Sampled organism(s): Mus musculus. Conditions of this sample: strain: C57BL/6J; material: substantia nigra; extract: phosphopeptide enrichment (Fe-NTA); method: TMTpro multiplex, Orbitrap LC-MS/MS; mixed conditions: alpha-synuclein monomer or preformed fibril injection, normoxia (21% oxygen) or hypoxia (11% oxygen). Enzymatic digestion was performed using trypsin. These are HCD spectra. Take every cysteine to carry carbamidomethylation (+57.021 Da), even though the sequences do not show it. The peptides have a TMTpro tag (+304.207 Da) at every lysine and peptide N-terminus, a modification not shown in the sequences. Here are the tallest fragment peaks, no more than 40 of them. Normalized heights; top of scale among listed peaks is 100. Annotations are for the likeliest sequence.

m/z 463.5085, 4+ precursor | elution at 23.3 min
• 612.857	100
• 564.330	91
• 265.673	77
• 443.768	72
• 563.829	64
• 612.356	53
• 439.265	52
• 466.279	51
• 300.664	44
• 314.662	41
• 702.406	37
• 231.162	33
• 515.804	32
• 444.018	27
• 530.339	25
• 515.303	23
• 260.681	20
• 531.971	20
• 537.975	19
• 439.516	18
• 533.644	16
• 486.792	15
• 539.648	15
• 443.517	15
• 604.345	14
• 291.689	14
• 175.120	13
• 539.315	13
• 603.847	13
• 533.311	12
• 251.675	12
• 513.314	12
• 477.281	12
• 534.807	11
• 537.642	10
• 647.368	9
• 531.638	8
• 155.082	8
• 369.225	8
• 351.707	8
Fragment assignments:
175.12  y1+ +R
369.23  y3+ +PP
466.28  y4+ +P
486.79  y9++
515.30  y10++ +G
563.83  y11++ +P
612.36  y12++ +P
231.16  b1++ +R
314.66  b2++ +S(ph)
702.41  y6-NH3+
351.71  y6-NH3++
603.85  y12-NH3++
530.34  b2-H3PO4+
265.67  b2-H3PO4++
155.08  internal PG
604.35  y12-NH3++ isotope
Sequences that fit: {"RS(ph)PPGPGVPRPPPR": 0.99}
Modifications: phosphorylation on S2 | Formula: C73[13C]7H133N24[15N]2O22P | Monoisotopic mass: 1850.0001 Da | Mass error: +2.6 ppm | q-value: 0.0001 | Source protein: Transmembrane protein 163 (Tmem163, Q8C996) | Residues: 10-23 | Organism: Mus musculus | Observed mass: 1850.005 Da | Order not fixed by the main ion series: P6-R10